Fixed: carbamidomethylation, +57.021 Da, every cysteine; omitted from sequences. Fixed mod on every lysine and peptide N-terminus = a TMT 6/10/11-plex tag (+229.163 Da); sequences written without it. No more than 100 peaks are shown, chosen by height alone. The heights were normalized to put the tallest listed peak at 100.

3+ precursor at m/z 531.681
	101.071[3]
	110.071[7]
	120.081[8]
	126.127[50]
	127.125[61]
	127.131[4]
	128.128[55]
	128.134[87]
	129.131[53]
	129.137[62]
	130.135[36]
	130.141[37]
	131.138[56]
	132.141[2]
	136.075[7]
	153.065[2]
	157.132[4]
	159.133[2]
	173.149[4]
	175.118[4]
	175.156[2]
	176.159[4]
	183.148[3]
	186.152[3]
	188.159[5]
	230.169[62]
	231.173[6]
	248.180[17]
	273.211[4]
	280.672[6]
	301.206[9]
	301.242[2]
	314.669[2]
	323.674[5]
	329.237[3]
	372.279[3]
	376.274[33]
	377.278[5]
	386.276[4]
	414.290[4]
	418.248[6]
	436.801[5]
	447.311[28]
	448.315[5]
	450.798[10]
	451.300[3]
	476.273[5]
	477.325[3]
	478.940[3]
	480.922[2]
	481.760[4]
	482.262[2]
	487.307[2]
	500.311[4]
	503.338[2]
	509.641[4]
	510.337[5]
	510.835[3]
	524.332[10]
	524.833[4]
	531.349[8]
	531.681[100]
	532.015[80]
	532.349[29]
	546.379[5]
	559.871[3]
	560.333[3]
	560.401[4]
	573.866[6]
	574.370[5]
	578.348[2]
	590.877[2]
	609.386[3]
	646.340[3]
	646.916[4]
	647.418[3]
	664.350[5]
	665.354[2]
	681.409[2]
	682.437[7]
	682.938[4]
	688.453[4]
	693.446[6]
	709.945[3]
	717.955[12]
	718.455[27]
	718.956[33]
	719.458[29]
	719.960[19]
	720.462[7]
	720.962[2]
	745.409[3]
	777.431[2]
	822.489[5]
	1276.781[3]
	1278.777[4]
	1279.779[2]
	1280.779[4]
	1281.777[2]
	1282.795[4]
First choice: ALKEFVAK, 99%
Mods: only the fixed ones
Share of listed intensity explained: 73%
Bonds covered: 7 of 7
Source protein: NEDD8-activating enzyme E1 regulatory subunit (Nae1, Q8VBW6)
Protein positions: 310-317
Taxon: Mus musculus
Neutral mass: 1592.021 Da
Order not shown by the fragments: none
Explained peaks: [(120.08, "immonium F"), (126.13, "reporter"), (127.13, "reporter"), (127.13, "reporter"), (128.13, "reporter"), (128.13, "reporter"), (129.13, "reporter"), (129.14, "reporter"), (130.14, "reporter"), (130.14, "reporter"), (131.14, "reporter"), (132.14, "reporter isotope"), (230.17, "intact tag"), (231.17, "intact tag isotope"), (273.21, "a1"), (301.21, "b1"), (376.27, "y1"), (377.28, "y1 isotope"), (386.28, "b3++"), (414.29, "b2"), (447.31, "y2"), (448.32, "y2 isotope"), (450.80, "b4++"), (451.30, "b4++ isotope"), (524.33, "b5++"), (524.83, "b5++ isotope"), (531.68, "precursor+++"), (532.02, "precursor+++ isotope"), (532.35, "precursor+++ 2nd isotope"), (546.38, "y3"), (573.87, "b6++"), (574.37, "b6++ isotope"), (609.39, "b7++"), (646.92, "y7++"), (647.42, "y7++ isotope"), (693.45, "y4"), (822.49, "y5")]

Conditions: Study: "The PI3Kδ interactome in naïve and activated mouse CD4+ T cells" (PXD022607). The sample material stems from Mus musculus. Sample conditions: material: CD4+ T cell blasts; extract: streptavidin affinity purification; mixed: p110δ-AviTag vs control pull-down, unstimulated vs TCR-stimulated. Protein cleavage by trypsin. Spectra were acquired by HCD fragmentation; the instrument was Q Exactive Plus.